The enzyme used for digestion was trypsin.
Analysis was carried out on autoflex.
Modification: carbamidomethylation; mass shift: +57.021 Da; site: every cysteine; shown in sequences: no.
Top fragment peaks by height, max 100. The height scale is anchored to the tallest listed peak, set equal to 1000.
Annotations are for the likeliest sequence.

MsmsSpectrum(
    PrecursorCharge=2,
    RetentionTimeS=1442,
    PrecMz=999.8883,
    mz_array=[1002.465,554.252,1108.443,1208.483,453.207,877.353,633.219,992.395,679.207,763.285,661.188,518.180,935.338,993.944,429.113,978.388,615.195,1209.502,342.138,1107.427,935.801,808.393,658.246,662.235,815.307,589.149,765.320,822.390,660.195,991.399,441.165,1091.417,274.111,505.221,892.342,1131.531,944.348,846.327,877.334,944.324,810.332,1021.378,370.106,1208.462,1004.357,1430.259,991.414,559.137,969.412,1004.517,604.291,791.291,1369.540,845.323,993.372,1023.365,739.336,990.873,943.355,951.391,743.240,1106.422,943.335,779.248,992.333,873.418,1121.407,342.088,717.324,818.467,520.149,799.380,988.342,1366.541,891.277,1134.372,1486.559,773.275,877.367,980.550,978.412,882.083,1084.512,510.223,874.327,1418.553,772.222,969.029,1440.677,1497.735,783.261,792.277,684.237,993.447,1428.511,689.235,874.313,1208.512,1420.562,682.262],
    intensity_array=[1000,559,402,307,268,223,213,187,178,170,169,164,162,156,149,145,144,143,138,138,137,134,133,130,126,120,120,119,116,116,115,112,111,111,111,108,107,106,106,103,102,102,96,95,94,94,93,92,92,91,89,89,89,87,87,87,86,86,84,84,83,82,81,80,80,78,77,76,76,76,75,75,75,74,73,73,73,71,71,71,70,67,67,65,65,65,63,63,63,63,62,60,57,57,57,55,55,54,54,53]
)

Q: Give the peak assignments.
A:
- 453.207: y_3 +YDR
- 554.252: y_4 +T
- 717.324: y_5 +Y
- 877.353: y_6 +C
- 978.388: y_7 +T
- 1107.427: y_8 +E
- 1208.483: y_9 +T
- 1366.541: y_11 +SA
- 943.355: y_15++
- 633.219: b_5
- 791.291: b_7 +SA
- 892.342: b_8 +T
- 1021.378: b_9 +E
- 773.275: b_7-H2O
- 874.327: b_8-H2O
- 990.873: p-H2O++

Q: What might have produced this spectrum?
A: ICDEDSATETCYTYDR
ID confidence: high, 99%
Close rivals: none

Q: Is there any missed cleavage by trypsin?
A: None were missed.

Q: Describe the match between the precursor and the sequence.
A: m/z (calc) = 999.8882; error = +0.1 ppm.

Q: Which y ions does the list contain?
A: y3, y4, y5, y6, y7, y8, y9, y11 and y15.

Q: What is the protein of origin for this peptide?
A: Immunoglobulin J chain (JCHAIN, P01591), residues 113 to 128.